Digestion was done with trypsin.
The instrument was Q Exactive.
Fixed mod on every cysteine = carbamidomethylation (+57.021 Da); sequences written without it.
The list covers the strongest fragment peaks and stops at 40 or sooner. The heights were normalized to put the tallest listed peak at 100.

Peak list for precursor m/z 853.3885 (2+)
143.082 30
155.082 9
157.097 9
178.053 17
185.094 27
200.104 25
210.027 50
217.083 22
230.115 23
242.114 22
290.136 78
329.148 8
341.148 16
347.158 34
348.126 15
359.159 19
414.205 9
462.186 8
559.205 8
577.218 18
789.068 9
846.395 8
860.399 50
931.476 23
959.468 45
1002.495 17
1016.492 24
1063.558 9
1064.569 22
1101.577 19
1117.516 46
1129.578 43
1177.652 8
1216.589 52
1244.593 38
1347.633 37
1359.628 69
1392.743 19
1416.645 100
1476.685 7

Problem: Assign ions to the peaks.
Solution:
ion	m/z
y3 +PSS	290.136
y4 +G	347.158
y5 +D	462.186
y6 +D	577.218
y9 +VGL	846.395
y10 +R	1002.495
y11 +D	1117.516
y12 +V	1216.589
y13 +M	1347.633
y14 +E	1476.685
b2 +AA	143.082
b3 +S	230.115
b4 +E	359.159
b8	860.399
b9 +V	959.468
b10 +G	1016.492
b11 +L	1129.578
b12 +D	1244.593
b13 +D	1359.628
b14 +G	1416.645
y4-H2O	329.148
y6-H2O	559.205
b4-H2O	341.148
a9	931.476
a11	1101.577
internal GP	155.082
internal VG	157.097
internal PS	185.094
internal SE	217.083
internal GPS	242.114
internal SEM	348.126

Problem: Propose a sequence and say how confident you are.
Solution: AASEMVDRVGLDDGPSS (very high, 99%)